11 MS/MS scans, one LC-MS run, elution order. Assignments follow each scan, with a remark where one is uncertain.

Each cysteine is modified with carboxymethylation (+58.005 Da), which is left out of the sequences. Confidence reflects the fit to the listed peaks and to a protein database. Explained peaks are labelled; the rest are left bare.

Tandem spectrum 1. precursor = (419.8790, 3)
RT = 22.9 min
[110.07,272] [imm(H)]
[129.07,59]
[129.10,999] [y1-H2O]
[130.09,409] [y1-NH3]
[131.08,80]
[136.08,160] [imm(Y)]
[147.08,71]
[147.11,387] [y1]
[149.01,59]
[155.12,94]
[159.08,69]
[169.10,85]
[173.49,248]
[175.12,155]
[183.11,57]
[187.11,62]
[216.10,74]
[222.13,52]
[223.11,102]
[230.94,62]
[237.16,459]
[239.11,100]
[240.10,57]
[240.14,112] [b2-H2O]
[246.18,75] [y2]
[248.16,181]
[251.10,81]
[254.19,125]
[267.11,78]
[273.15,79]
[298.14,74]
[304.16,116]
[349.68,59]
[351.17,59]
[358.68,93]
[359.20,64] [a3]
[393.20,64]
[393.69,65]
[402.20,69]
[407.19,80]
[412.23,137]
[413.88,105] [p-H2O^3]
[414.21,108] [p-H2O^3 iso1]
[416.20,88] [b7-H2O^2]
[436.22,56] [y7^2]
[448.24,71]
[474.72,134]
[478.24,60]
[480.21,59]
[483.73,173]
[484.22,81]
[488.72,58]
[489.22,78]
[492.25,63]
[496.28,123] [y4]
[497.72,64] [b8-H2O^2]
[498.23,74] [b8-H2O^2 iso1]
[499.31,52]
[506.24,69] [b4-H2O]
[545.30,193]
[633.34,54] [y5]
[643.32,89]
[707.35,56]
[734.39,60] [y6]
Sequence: EKEHTHSYVK
Assignment confidence: secure, 99%
Other candidates: none

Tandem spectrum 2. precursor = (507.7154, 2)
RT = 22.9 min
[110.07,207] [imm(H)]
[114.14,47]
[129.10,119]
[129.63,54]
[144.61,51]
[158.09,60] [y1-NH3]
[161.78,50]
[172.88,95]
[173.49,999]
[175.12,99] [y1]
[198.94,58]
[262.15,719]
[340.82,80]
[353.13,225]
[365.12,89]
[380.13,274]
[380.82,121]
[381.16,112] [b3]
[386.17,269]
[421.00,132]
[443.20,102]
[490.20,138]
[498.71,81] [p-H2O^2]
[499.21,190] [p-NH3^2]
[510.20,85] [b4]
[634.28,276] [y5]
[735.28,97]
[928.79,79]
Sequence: HDQENDTR
Assignment confidence: probable, 85%
Other candidates: something else (outside chance, 15%)

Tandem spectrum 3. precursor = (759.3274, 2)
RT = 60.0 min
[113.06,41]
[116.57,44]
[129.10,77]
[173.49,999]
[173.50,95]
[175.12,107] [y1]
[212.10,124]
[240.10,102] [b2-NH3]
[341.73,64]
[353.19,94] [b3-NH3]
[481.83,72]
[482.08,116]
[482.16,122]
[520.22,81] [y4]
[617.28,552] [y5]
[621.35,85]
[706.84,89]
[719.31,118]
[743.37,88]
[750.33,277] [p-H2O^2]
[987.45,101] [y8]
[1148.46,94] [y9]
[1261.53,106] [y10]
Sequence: QQICNQQPPCSR
Assignment confidence: secure, 99%
Other candidates: none

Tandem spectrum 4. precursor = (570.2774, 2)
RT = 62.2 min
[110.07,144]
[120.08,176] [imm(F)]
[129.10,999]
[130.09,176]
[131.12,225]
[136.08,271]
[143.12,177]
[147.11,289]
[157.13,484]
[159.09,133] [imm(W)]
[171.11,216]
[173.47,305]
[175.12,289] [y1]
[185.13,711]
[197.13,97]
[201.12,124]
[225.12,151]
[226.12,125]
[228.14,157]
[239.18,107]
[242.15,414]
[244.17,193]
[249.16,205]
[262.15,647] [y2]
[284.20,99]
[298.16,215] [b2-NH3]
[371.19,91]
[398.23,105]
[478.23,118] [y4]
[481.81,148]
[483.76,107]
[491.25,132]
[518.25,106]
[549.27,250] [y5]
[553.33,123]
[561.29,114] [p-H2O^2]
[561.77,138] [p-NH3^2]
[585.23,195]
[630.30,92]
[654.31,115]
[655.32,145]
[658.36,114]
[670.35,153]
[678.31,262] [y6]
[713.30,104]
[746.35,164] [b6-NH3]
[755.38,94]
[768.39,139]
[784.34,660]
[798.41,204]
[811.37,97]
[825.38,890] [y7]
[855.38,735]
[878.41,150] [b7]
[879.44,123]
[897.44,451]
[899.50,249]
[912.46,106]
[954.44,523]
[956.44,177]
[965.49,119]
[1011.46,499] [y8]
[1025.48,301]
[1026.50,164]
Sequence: KWFEATDSR
Assignment confidence: secure, 99%
Other candidates: none

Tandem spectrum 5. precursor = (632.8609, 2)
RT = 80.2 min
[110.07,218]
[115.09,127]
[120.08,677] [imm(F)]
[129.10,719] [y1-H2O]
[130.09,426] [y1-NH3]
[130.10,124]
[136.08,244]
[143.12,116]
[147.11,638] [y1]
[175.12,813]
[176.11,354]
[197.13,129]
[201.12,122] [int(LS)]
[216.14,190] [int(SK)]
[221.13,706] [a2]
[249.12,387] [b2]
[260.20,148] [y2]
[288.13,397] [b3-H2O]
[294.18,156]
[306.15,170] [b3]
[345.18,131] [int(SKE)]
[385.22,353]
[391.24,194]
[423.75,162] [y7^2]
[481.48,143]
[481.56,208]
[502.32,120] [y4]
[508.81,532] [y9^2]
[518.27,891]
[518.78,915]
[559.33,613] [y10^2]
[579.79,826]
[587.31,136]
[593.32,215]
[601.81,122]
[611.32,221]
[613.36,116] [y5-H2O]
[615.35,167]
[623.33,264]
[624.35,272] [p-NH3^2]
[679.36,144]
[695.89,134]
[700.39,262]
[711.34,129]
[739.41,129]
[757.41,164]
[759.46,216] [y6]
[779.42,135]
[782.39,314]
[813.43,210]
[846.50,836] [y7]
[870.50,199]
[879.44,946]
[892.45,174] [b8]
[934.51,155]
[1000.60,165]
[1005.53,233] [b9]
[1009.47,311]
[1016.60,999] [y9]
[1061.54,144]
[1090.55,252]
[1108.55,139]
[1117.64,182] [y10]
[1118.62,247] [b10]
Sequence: FTGLSKEELLK
Assignment confidence: secure, 99%
Other candidates: none

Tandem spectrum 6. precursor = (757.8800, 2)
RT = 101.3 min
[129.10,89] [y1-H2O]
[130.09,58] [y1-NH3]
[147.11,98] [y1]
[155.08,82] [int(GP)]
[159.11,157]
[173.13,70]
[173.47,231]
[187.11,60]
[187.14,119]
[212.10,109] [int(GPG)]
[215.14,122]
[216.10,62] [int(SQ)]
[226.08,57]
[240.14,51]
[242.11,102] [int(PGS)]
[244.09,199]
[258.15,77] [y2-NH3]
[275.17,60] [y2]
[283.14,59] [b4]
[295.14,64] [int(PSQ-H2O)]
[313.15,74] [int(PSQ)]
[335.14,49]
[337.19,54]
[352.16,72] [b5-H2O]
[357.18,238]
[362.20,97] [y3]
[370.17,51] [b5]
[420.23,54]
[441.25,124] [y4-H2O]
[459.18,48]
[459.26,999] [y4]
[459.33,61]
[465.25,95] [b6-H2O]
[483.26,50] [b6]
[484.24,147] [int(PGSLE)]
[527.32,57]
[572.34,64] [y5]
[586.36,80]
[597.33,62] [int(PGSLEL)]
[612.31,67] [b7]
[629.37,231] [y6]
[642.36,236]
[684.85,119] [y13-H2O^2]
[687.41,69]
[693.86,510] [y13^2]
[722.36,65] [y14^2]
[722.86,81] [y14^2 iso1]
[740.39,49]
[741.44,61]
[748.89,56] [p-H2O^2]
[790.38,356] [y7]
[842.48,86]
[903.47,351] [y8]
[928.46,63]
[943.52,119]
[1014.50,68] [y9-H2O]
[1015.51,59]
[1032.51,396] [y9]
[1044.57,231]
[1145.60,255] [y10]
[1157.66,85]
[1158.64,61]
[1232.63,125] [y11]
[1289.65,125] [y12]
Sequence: AGPGSLELCGLPSQK
Assignment confidence: secure, 99%
Other candidates: none

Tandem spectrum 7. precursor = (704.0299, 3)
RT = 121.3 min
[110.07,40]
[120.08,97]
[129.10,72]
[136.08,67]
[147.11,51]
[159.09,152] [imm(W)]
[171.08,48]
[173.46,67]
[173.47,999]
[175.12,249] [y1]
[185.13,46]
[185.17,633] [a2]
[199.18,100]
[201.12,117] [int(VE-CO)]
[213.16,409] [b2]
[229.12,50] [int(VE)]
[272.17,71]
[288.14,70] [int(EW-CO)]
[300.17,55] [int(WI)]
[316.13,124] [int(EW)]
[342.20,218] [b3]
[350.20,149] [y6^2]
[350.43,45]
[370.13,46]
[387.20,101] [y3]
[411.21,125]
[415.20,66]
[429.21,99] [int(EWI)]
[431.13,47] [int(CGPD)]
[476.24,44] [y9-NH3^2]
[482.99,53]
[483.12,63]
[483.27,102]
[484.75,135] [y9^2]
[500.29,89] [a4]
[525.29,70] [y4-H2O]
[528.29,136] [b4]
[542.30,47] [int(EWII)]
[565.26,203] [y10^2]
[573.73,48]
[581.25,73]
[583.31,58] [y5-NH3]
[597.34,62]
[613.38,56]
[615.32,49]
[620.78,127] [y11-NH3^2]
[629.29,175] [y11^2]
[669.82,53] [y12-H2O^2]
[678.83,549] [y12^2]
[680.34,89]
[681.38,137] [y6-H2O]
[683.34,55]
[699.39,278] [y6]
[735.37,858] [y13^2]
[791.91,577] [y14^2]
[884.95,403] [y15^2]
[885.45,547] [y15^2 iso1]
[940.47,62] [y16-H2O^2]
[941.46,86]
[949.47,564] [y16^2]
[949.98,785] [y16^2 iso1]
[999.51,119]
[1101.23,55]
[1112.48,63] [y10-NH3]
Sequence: LVEWIIVQCGPDVGRPDR
Assignment confidence: secure, 99%
Other candidates: none

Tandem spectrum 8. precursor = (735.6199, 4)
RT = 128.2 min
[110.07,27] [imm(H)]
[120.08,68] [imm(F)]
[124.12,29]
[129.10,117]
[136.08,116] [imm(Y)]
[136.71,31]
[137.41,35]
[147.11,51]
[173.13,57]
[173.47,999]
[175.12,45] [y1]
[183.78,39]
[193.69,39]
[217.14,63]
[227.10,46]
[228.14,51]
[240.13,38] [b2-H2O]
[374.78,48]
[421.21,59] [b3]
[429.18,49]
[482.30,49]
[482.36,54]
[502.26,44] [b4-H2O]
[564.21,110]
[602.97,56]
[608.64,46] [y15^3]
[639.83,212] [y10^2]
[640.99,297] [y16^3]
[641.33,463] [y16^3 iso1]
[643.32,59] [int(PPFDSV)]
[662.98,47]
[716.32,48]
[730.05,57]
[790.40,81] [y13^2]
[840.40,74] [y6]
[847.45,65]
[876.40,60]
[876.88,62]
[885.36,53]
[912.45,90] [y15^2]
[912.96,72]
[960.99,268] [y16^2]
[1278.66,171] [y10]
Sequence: EKYVLGQNSPPFDSVPEVIHYYTTR
Assignment confidence: probable, 90%
Other candidates: none

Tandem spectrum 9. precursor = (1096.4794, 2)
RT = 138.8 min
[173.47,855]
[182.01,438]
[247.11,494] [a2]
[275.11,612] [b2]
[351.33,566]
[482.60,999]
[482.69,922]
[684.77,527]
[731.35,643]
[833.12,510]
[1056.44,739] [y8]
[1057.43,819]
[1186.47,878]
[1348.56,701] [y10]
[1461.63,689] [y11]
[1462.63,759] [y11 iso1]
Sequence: CLASGQILYEGLEYCEER
Assignment confidence: uncertain, 60%
Other candidates: something else (uncertain, 40%)

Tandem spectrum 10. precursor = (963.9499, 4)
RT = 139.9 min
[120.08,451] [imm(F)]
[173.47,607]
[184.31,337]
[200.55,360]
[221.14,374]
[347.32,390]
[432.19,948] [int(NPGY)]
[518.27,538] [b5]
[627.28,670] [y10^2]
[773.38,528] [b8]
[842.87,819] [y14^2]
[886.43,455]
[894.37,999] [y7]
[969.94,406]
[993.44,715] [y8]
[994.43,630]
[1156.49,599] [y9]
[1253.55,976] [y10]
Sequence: IADAFSPASVDNQLNAQLAAGNPGYNPYVECQDSVR
Assignment confidence: uncertain, 60%
Other candidates: something else (uncertain, 40%)

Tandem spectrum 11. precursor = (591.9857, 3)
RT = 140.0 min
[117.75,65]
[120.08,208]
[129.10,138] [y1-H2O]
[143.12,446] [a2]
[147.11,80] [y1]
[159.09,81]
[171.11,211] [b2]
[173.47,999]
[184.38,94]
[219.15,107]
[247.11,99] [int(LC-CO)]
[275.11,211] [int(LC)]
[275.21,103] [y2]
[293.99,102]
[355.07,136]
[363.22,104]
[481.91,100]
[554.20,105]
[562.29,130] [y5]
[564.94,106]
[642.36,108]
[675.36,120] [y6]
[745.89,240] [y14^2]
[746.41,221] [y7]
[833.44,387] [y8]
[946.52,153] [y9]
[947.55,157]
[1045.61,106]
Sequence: GLLCLGNVISALGDDKK
Assignment confidence: secure, 99%
Other candidates: none

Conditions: organism=Homo sapiens. Doxycycline-induced BirA-Rho GTPase, 50 uM biotin 16 h, RIPA lysis, streptavidin pulldown, gel stacking band, trypsin digestion, nanoLC 3 h gradient, Orbitrap Fusion HCD, Mascot search. Recorded for this sample: material: immortalized podocytes, streptavidin pulldown; treatment: BioID bait Rac1; genotype: wild type. The protein sample was treated with trypsin for digestion. The spectra were recorded on Orbitrap Fusion.